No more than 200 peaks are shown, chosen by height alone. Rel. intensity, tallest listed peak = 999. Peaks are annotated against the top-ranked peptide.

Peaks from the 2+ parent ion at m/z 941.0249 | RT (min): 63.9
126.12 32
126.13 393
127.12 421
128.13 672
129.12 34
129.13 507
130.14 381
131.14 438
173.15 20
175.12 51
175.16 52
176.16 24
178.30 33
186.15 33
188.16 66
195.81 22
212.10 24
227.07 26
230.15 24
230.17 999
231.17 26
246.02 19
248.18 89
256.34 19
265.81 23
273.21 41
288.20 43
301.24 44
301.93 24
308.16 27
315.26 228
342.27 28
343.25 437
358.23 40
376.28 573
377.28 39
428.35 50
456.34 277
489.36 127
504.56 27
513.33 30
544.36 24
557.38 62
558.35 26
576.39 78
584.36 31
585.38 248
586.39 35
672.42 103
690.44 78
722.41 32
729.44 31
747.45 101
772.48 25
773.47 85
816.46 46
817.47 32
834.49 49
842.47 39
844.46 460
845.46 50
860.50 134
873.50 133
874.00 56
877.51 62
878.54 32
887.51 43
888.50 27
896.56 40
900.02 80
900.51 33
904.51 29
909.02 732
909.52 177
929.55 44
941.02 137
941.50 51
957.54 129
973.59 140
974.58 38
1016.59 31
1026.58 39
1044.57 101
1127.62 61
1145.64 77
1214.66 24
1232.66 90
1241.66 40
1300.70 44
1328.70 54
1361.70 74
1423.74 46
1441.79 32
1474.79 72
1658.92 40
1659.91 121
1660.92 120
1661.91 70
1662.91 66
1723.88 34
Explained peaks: 376.28: y1, 489.36: y2, 576.39: y3, 690.44: y4, 343.25: b1, 456.34: b2, 585.38: b3, 672.42: b4, 729.44: b5, 844.46: b6, 957.54: b7, 1044.57: b8, 773.47: y5-64, 860.50: y6-64, 973.59: y7-64, 1361.70: y11-64, 1474.79: y12-64, 1127.62: b9-64, 1241.66: b10-64, 1328.70: b11-64, 315.26: a1, 428.35: a2, 557.38: a3, 816.46: a6, 929.55: a7, 1016.59: a8, 909.02: p-64(2+), 941.02: p(2+), 230.17: whole tag, 126.12: reporter, 126.13: reporter, 127.12: reporter, 128.13: reporter, 129.13: reporter, 130.14: reporter, 131.14: reporter, 231.17: whole tag iso1, 377.28: y1 iso1, 817.47: a6 iso1, 845.46: b6 iso1, 909.52: p-64(2+) iso1
First choice: (tmt)-LLESGDLSM(ox)NSIK(tmt)
Estimated probability: 99%
PTMs: a TMT 6/10/11-plex tag on the N-terminus, oxidation on M9 and a TMT 6/10/11-plex tag on K13
Calculated mass: 1880.0331 Da
Precursor mass error: +1.2 ppm
Backbone bonds with an ion: 12 of 12
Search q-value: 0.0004
Species: Mus musculus

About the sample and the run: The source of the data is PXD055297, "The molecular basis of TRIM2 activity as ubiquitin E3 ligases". Species listed for the study: Homo sapiens and Mus musculus. Protein cleavage by trypsin. Note that fragmentation was by HCD.